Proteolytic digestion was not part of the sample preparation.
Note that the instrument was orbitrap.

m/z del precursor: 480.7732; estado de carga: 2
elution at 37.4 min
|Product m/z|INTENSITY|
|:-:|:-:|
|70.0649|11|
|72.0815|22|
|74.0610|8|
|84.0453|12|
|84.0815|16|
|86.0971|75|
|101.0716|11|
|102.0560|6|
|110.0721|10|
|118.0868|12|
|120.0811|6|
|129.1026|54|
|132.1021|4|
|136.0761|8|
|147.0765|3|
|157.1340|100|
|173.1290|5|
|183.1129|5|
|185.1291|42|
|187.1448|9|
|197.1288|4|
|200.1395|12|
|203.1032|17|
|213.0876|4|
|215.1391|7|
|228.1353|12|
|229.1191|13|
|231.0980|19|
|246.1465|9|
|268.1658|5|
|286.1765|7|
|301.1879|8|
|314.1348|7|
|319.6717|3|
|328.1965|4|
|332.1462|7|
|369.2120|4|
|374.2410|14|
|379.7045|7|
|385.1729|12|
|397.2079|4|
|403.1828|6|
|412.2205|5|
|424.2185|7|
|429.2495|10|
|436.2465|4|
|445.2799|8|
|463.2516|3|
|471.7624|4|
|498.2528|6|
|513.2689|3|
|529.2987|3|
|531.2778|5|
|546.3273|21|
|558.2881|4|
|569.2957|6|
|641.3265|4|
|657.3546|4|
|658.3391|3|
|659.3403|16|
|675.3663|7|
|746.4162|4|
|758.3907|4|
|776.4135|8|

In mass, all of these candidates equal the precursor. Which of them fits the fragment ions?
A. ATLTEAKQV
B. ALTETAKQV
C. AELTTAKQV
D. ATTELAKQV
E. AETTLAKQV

The peptide is ALTETAKQV (B). Matched ions (b and y): 6 for A, 9 for B, 5 for C, 5 for D and 5 for E.

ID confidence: high, 99%
Peak annotations: imm(V) 72.08 | imm(T) 74.06 | imm(E-H2O) 84.05 | imm(K-NH3) 84.08 | imm(L/I) 86.10 | imm(Q) 101.07 | imm(E) 102.06 | y(1) 118.09 | a(2) 157.13 | b(2) 185.13 | int LT-CO 187.14 | int LT-H2O 197.13 | int AK 200.14 | int TE-CO 203.10 | int TE-H2O 213.09 | int LT 215.14 | y(2)-H2O 228.14 | y(2)-NH3 229.12 | int TE 231.10 | y(2) 246.15 | b(3)-H2O 268.17 | b(3) 286.18 | int TAK 301.19 | int TET-H2O 314.13 | int AKQ 328.20 | int TET 332.15 | y(3) 374.24 | y(7)-H2O(2+) 379.70 | b(4)-H2O 397.21 | int TETA 403.18 | int TAKQ 429.25 | y(8)-H2O(2+) 436.25 | y(4) 445.28 | parent-H2O(2+) 471.76 | b(5)-H2O 498.25 | y(5)-NH3 529.30 | y(5) 546.33 | b(6)-H2O 569.30 | y(6)-H2O 657.35 | y(6)-NH3 658.34 | y(6) 675.37 | y(7) 776.41